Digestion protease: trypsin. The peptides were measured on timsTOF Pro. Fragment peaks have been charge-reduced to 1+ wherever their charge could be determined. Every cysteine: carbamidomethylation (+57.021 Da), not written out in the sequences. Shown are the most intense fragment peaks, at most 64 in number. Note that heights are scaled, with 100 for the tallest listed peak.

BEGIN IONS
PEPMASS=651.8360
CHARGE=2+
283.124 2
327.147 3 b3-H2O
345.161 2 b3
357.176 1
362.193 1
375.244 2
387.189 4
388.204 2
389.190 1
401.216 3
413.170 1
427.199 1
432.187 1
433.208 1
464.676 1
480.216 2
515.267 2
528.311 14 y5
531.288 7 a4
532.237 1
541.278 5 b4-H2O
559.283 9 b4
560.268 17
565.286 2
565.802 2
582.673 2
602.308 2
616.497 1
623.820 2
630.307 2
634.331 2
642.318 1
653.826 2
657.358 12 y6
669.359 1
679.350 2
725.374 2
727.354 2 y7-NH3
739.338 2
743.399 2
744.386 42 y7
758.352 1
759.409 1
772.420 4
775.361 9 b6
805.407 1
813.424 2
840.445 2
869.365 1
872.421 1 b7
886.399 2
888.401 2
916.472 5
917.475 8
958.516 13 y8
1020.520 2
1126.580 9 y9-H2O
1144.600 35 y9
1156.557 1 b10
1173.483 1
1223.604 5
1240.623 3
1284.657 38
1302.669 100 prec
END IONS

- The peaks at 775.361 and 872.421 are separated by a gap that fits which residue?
  Here the gap is 97.060, a match for proline (P) with its residue mass of 97.053.

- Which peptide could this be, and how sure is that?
  GTWK[hydroxyisobutyryl]SEPGQVK (0.90)

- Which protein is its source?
  Aldo-keto reductase family 1 member A1 (Akr1a1, Q9JII6), residues 20 to 30; the same sequence is also encoded elsewhere (other genes: 1).

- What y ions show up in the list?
  y5, y6, y7, y8 and y9.

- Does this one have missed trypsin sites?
  No site was missed.

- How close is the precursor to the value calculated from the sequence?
  Calc. m/z 651.8381, error -3.2 ppm.